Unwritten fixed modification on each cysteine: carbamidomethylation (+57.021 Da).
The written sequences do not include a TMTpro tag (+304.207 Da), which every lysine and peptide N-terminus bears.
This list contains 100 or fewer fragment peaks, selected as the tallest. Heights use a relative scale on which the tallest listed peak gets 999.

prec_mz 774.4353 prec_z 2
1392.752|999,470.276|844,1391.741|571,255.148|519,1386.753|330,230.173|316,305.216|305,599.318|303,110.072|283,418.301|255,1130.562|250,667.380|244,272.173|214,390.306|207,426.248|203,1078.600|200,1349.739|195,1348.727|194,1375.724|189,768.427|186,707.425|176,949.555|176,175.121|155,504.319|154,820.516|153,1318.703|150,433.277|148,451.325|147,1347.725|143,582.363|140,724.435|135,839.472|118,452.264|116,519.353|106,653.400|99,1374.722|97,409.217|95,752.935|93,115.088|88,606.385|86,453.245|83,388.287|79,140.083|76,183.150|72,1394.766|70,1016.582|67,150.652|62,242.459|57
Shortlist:
#1 ITSTLEEPTPR (confident)
PTMs: only the fixed ones
Chemical formula: C61[13C]7H115N15[15N]2O23
Theoretical neutral mass: 1546.8527 Da
Precursor mass error: +2.1 ppm
Matched intensity: 42%
Cleavages seen: 9 of 10
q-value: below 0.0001
From protein: Dopamine beta-hydroxylase (Dbh, Q64237)
Residues: 589-599
Species: Mus musculus
Residues whose order the peaks leave open: P8-T9
Peak annotations:
m/z 175.121: y1
m/z 255.148: y2-NH3
m/z 272.173: y2
m/z 305.216: intact tag
m/z 390.306: a1
m/z 418.301: b1
m/z 452.264: y4-H2O
m/z 453.245: y4-NH3
m/z 470.276: y4
m/z 519.353: b2
m/z 599.318: y5
m/z 606.385: b3
m/z 707.425: b4
m/z 820.516: b5
m/z 949.555: b6
m/z 1078.600: b7
m/z 1130.562: y10

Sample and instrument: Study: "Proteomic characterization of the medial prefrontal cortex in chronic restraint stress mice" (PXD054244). The specimen is from Mus musculus. Experimental condition: material: medial prefrontal cortex. The digestion used trypsin. The instrument was Orbitrap Fusion Lumos.